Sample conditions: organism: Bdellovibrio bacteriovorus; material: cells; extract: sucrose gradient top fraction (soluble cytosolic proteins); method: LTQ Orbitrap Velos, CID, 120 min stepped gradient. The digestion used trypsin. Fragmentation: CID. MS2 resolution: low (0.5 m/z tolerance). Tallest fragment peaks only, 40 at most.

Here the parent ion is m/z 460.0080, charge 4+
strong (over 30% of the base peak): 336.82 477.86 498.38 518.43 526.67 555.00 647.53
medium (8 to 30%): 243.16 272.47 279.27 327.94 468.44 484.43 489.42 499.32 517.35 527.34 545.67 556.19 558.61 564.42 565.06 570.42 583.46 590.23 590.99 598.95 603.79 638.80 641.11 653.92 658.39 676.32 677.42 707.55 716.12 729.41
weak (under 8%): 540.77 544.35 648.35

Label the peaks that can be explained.
243.16 y2-NH3
279.27 b4++
336.82 b5++
477.86 b12+++
489.42 b8-H2O++
498.38 b8++
526.67 y9++ or b13+++
544.35 y4
555.00 b9++
583.46 y10++
590.23 b10++
641.11 y11++
647.53 b11++
658.39 y5
716.12 b12++
729.41 y6

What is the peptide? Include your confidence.
ERRDDIPLLANHFLK
Confidence: firm, 99%

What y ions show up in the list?
y4, y5, y6, y10 and y11.

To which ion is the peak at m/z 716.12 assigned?
Identity of m/z 716.12: b12++ - the first 12 residues (ERRDDIPLLANH), charge 2+.

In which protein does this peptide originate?
Regulator protein pilR (pilR, Q6MMW0, Bdellovibrio bacteriovorus), residues 316 to 330.